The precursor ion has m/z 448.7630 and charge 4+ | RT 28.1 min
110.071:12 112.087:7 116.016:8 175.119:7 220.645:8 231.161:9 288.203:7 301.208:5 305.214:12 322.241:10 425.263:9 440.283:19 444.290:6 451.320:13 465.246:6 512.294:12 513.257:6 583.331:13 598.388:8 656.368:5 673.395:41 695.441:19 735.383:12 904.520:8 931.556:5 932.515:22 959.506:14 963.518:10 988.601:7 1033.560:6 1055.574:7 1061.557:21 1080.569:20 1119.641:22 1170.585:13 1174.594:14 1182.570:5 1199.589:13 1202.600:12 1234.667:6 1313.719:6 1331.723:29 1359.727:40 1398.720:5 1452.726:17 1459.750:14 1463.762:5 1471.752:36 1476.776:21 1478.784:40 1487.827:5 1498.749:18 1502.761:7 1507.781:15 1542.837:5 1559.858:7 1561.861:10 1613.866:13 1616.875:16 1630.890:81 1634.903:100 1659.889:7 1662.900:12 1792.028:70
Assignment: (+304.21)-RPDMHRPFK(+304.21) (0.99)
Modified residues: a TMTpro tag on the N-terminus and a TMTpro tag on K9 | Explained intensity: 28% | Bond coverage: 7 of 8 | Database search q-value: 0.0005 | Species: Rattus norvegicus | Order not fixed by the main ion series: H5-R6
Fragment annotation:
immonium H: 110.071
immonium R-NH3: 112.087
b1++: 231.161
cleaved tag: 305.214
y1: 451.320
y2: 598.388
b3-NH3: 656.368
b3: 673.395
y3: 695.441
y5: 988.601
b6-NH3: 1080.569
y6: 1119.641
y7: 1234.667
y8-H2O: 1313.719
y8: 1331.723
prec: 1792.028

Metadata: Material from Rattus norvegicus was analysed. Conditions of this sample: material: hippocampus; time: aged (70 weeks old at start); tmt mix: ethanol gavage and water gavage rats; fraction: 14. Proteolysis: trypsin. Measurements were performed with Q Exactive HF as the instrument.